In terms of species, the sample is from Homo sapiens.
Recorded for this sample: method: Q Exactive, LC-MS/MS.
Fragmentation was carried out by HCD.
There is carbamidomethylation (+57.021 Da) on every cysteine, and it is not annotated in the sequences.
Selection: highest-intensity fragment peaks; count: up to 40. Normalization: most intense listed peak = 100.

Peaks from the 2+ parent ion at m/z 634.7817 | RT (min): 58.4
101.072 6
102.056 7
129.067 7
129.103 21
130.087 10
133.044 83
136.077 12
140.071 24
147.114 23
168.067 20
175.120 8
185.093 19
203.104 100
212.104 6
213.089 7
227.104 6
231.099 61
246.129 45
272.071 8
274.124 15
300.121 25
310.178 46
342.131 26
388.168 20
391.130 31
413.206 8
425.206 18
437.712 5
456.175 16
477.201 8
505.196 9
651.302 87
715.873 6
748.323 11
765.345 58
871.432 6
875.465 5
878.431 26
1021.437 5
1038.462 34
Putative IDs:
- TECINPQ[Deamidated]DYK - 99%
Formula: C53H81N13O21S; Error: +7.7 ppm; Observed mass: 1267.549 Da
Peak annotations: 102.056 is imm. E | 129.103 is y1-H2O | 130.087 is y1-NH3 | 133.044 is imm. C(cam) | 136.077 is imm. Y | 147.114 is y1 | 203.104 is a2 | 212.104 is internal-NP | 213.089 is b2-H2O | 227.104 is internal-PQ[Deamidated] | 231.099 is b2 | 246.129 is internal-CI-CO | 274.124 is internal-CI | 310.178 is y2 | 342.131 is internal-PQ[Deamidated]D | 388.168 is internal-CIN | 391.130 is b3 | 425.206 is y3 | 456.175 is internal-NPQ[Deamidated]D | 505.196 is internal-PQ[Deamidated]DY | 651.302 is y5 | 748.323 is y6-NH3 | 765.345 is y6 | 878.431 is y7 | 1021.437 is y8-NH3 | 1038.462 is y8